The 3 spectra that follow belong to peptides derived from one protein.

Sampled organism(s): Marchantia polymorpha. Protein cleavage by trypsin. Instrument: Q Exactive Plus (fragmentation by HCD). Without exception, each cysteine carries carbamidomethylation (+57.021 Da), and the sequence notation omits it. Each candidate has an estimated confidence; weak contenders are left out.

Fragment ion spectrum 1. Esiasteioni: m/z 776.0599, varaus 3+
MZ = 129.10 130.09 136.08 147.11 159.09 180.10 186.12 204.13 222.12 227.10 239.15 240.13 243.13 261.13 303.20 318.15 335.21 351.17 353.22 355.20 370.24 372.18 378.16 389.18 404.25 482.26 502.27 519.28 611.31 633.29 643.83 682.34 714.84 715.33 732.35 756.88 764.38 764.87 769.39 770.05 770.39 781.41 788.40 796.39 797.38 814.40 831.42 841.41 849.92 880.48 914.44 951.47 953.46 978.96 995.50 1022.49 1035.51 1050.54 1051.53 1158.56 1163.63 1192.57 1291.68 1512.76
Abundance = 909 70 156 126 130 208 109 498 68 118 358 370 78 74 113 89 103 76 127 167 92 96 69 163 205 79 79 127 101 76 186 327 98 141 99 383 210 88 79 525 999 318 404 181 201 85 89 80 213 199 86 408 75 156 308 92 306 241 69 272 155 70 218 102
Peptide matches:
  QKLEEWPEKYDVVYDTVGK [almost certain]
Labelled peaks:
- y1, 147.11
- y2, 204.13
- y3, 303.20
- y4, 404.25
- y5, 519.28
- y6, 682.34
- y7, 781.41
- y8, 880.48
- y9, 995.50
- y10, 1158.56
- y11^2+, 643.83
- y13, 1512.76
- y13^2+, 756.88
- y14^2+, 849.92
- y15^2+, 914.44
- y16^2+, 978.96
- y17^2+, 1035.51
- b3, 370.24
- b6, 814.40
- y1-18, 129.10
- y1-17, 130.09
- y2-18, 186.12
- y7-17, 764.38
- y14-17^2+, 841.41
- b2-18, 239.15
- b2-17, 240.13
- b3-17, 353.22
- b4-17, 482.26
- b5-17, 611.31
- b6-18, 796.39
- b6-17, 797.38
- b8-18, 1022.49
- b11-18^2+, 714.84
- b11-17^2+, 715.33
- b12-17^2+, 764.87
- precursor-18^3+, 770.05
- precursor-17^3+, 770.39
- internal PE, 227.10
- internal LE, 243.13
- internal PEK, 355.20
- internal LEE, 372.18
- internal YDV, 378.16
- internal PEKYD, 633.29
- internal PEKYDV, 732.35
- Imm-Y, 136.08
- Imm-W, 159.09

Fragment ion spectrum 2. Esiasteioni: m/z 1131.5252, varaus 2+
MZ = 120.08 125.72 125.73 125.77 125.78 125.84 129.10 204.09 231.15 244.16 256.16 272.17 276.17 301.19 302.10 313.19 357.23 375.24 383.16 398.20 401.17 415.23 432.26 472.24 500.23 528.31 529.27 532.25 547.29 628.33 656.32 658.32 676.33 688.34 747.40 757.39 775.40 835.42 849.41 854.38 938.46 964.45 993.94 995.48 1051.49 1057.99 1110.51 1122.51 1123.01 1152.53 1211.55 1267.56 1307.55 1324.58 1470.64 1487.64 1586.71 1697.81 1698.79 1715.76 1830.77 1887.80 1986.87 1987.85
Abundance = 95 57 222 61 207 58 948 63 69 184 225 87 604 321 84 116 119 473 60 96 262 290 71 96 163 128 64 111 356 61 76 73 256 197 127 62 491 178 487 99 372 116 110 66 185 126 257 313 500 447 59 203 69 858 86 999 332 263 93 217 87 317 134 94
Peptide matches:
  FKVGDEVYGDTSEFCLNGPK [almost certain]
Labelled peaks:
- y2, 244.16
- y3, 301.19
- y4, 415.23
- y5, 528.31
- y6, 688.34
- y7, 835.42
- y8, 964.45
- y9, 1051.49
- y10, 1152.53
- y11, 1267.56
- y12, 1324.58
- y13, 1487.64
- y14, 1586.71
- y15, 1715.76
- y16, 1830.77
- y17, 1887.80
- y18, 1986.87
- y18^2+, 993.94
- y19^2+, 1057.99
- b2, 276.17
- b3, 375.24
- b4, 432.26
- b5, 547.29
- b6, 676.33
- b7, 775.40
- b8, 938.46
- b9, 995.48
- b10, 1110.51
- b11, 1211.55
- y1-18, 129.10
- y4-17, 398.20
- y12-17, 1307.55
- b3-18, 357.23
- b6-18, 658.32
- b7-18, 757.39
- a7, 747.40
- precursor-18^2+, 1122.51
- precursor-17^2+, 1123.01
- internal GDE, 302.10
- internal VGDE, 401.17
- Imm-F, 120.08

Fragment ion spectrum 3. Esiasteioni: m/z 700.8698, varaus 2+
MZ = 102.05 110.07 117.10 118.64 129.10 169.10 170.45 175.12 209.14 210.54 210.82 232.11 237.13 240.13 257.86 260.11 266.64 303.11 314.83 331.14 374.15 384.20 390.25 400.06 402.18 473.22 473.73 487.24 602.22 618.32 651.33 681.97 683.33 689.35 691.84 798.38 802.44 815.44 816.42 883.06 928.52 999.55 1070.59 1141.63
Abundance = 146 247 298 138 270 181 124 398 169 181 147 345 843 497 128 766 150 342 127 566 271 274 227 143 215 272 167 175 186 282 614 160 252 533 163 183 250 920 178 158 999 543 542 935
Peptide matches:
  VCAAALNPVDSKR [almost certain]
Labelled peaks:
- y1, 175.12
- y3, 390.25
- y7, 815.44
- y8, 928.52
- y9, 999.55
- y10, 1070.59
- y11, 1141.63
- y12^2+, 651.33
- b2, 260.11
- b3, 331.14
- b4, 402.18
- b5, 473.22
- b7-17, 683.33
- a2, 232.11
- internal CAA, 303.11
- internal CAAA, 374.15

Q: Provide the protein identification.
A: Enoyl reductase (ER) domain-containing protein (AXG93_4620s1650, A0A176VX20).

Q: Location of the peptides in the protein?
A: VCAAALNPVDSKR (128-140), FKVGDEVYGDTSEFCLNGPK (174-193), QKLEEWPEKYDVVYDTVGK (298-316).

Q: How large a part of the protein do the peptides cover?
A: 52 of 401 residues; coverage 13%.